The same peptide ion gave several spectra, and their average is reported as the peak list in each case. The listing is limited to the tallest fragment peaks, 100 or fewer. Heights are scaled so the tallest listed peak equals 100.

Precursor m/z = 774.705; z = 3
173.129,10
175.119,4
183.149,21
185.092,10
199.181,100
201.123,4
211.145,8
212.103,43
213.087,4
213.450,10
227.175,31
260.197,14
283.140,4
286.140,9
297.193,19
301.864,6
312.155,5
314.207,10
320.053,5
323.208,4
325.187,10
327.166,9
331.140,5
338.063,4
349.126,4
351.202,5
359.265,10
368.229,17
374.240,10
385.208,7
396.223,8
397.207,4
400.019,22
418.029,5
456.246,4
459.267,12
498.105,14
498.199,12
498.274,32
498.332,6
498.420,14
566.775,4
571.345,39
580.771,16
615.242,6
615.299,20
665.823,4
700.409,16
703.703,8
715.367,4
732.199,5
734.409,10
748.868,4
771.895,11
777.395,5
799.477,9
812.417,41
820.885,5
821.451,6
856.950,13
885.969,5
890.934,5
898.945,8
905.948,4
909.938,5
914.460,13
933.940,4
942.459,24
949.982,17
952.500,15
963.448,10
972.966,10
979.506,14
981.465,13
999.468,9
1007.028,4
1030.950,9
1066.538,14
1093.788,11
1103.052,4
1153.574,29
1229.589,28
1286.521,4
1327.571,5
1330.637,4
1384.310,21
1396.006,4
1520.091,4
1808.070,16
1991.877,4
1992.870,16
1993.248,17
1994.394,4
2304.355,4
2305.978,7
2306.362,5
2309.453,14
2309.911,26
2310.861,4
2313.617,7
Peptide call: GGPLADGIVIT[+79.9663]PSHN[+0.9840]PPEDGGIK
Reliability: tentative
Also possible: GGPLADGIVITPS[+79.9663]HN[+0.9840]PPEDGGIK (speculative)
Too few site-determining ions to place the modification firmly.
Protein: Phosphoglucomutase (pgm, P36938)
Taxon: Escherichia coli
Fragment matches (best match): 212.103: b3, 260.197: y2, 297.193: a4, 325.187: b4, 368.229: a5, 374.240: y4, 396.223: b5, 715.367: y7, 812.417: y8, 999.468: y19^2, 1007.028: y20-98^2, 1153.574: b12-18

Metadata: The sample derives from Escherichia coli. MS2 fragmentation method: HCD.